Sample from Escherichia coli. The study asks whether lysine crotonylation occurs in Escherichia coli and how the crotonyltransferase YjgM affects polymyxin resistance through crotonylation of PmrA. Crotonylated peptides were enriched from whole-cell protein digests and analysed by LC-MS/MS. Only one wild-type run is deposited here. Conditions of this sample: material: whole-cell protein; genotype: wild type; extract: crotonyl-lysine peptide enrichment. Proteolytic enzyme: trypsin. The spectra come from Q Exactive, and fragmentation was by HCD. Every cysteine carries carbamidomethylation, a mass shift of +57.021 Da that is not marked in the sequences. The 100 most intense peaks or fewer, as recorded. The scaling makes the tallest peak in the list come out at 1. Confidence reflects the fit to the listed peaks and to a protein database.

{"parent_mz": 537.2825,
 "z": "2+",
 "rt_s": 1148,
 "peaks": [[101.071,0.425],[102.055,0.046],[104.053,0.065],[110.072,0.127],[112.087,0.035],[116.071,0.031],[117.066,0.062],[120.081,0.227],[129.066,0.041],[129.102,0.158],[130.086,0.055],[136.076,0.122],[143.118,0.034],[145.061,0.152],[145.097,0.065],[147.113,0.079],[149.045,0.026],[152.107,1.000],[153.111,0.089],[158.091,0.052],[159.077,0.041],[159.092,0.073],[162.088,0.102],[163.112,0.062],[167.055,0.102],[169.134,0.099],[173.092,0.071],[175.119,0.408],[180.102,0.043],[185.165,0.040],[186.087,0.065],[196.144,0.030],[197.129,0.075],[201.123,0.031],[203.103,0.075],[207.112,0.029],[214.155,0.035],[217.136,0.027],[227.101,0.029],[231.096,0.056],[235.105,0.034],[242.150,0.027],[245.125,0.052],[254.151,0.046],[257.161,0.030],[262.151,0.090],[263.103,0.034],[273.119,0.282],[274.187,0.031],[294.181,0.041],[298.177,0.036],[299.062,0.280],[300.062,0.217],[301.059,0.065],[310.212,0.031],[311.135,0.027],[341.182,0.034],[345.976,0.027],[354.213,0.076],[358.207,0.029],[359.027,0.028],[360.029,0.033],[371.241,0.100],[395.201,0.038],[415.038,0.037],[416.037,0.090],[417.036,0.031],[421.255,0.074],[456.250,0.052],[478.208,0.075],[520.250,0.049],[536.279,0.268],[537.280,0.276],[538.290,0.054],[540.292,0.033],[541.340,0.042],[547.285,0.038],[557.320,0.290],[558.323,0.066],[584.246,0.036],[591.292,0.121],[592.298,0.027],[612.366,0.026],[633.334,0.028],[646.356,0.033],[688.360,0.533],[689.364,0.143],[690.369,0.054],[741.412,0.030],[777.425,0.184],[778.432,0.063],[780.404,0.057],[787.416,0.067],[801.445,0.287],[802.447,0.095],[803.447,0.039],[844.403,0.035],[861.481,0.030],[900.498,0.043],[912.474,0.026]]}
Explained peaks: 688.36 y4 | 101.07 immonium Q | 175.12 y1 | 557.32 y3 | 801.45 y5 | 273.12 b3 | 537.28 p^2 | 145.06 b2 | 689.36 y4 M+1 | 371.24 y2 | 802.45 y5 M+1 | 354.21 y2-NH3 | 159.09 immonium W | 558.32 y3 M+1 | 104.05 immonium M | 117.07 a2 | 690.37 y4 M+2 | 245.13 a3 | 158.09 y1-NH3 | 803.45 y5 M+2 | 112.09 immonium R-NH3 | 540.29 y3-NH3 | 912.47 y6-NH3
Candidate sequences: {"SGQIMWK(cr)R": "99%"}
Elemental formula: C48H76N14O12S
Calculated monoisotopic mass: 1072.5488 Da
Share of listed intensity explained: 38%
Protein match: Outer membrane protein assembly factor BamB (bamB, P77774)
Position in protein: 274-281
Taxon: Escherichia coli
Measured neutral mass: 1072.550 Da
Stretches of unproven order: S1-G2